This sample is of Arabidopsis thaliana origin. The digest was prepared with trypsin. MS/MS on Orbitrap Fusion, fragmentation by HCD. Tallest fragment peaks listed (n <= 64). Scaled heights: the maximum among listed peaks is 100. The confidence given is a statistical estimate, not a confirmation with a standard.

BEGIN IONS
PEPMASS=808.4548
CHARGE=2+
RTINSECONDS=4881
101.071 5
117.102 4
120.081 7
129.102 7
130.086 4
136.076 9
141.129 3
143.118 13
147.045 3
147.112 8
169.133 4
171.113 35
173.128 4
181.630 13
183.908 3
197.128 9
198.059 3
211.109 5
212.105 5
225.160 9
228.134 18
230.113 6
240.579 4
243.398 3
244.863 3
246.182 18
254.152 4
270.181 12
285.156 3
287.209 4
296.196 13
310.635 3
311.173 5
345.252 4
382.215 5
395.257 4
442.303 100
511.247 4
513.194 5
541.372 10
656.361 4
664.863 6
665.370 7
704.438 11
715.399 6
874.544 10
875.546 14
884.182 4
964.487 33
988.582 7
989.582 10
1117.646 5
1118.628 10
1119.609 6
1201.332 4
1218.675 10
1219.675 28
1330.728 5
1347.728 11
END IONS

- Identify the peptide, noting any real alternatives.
  VAVQTENGLYVPVVK, firm

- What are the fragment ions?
  m/z 101.071: imm(Q)
m/z 129.102: y1-H2O
m/z 130.086: y1-NH3
m/z 136.076: imm(Y)
m/z 143.118: a2
m/z 147.112: y1
m/z 169.133: int. VP-CO
m/z 171.113: b2
m/z 197.128: int. VP
m/z 212.105: int. QT-H2O
m/z 228.134: int. VQ
m/z 230.113: int. QT
m/z 246.182: y2
m/z 270.181: b3
m/z 285.156: int. NGL
m/z 296.196: int. VPV
m/z 345.252: y3
m/z 442.303: y4
m/z 541.372: y5
m/z 664.863: y12-H2O++
m/z 665.370: y12-H2O++ isotope
m/z 704.438: y6
m/z 874.544: y8
m/z 988.582: y9
m/z 1218.675: y11